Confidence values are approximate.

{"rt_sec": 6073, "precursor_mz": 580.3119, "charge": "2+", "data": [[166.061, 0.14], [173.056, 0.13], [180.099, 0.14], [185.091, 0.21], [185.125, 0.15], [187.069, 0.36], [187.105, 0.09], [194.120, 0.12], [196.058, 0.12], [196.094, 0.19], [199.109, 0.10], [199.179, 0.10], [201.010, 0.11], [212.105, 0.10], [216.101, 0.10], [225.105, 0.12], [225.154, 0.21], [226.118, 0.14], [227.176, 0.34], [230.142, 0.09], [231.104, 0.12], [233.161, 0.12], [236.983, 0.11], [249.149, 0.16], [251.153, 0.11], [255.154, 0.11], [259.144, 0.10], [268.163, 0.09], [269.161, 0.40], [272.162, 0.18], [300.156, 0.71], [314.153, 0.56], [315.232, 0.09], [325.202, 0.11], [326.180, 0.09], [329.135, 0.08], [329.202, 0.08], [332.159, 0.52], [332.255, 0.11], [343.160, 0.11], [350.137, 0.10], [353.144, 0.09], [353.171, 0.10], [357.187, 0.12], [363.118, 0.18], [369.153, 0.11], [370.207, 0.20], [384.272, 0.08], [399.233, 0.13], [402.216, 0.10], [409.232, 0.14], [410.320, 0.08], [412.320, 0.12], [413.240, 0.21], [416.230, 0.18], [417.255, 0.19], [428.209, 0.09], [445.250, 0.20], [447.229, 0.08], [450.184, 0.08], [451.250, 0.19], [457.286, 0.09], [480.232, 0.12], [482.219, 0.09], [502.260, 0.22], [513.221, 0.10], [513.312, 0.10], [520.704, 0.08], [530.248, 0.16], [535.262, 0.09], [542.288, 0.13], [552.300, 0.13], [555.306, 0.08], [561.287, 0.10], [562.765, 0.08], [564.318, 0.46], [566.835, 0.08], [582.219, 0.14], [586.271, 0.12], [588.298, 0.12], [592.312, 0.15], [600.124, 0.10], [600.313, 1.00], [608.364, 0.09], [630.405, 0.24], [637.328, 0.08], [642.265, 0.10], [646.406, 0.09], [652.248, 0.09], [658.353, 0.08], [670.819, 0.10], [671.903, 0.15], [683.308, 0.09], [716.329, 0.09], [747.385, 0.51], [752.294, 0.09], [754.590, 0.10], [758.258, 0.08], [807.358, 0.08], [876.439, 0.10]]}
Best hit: DAILFPSFIH
Confidence: moderate, 70%
Close rivals: DALLFPSFIH (very low, 30%)
Observed mass: 1158.609 Da
Explained peaks for the leading candidate:
m/z 187.07: b(2)
m/z 251.15: y(2)-18
m/z 269.16: y(2)
m/z 272.16: a(3)
m/z 300.16: b(3)
m/z 314.15: int FPS-18
m/z 332.16: int FPS
m/z 413.24: b(4)
m/z 416.23: y(3)
m/z 600.31: y(5)
m/z 747.39: y(6)

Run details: The biological material was derived from Mus musculus. The proteins were cleaved with trypsin. Analysis was carried out on impact II.